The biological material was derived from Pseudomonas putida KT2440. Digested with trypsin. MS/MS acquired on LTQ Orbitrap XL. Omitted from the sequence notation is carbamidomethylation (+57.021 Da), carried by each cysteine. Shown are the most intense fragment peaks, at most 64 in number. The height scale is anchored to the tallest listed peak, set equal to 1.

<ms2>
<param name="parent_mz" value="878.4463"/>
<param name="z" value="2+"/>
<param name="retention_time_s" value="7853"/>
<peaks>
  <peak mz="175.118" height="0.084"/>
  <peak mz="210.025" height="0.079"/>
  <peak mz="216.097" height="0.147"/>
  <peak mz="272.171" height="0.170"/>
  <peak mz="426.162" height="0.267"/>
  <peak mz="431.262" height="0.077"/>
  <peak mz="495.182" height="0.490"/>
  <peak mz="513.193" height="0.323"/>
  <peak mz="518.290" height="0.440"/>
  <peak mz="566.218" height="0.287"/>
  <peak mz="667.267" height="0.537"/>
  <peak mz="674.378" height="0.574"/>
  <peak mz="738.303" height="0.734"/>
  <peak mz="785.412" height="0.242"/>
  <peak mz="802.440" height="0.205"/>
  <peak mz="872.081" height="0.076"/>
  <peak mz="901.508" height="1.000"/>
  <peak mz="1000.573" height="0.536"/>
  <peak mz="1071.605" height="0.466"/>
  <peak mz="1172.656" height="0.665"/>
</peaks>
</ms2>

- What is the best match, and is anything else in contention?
  (-17.03)-QEANSATAVVQGVSGVQK
Match probability: 99%
Also possible: none

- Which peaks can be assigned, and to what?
  431.26: y(4)
518.29: y(5)
674.38: y(7)
802.44: y(8)
901.51: y(9)
1000.57: y(10)
1071.61: y(11)
1172.66: y(12)
426.16: b(4)
513.19: b(5)
785.41: y(8)-NH3
495.18: b(5)-H2O
566.22: b(6)-H2O
667.27: b(7)-H2O
738.30: b(8)-H2O

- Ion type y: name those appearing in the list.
  y4, y5, y7, y8, y9, y10, y11 and y12.

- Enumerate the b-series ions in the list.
  b4 and b5.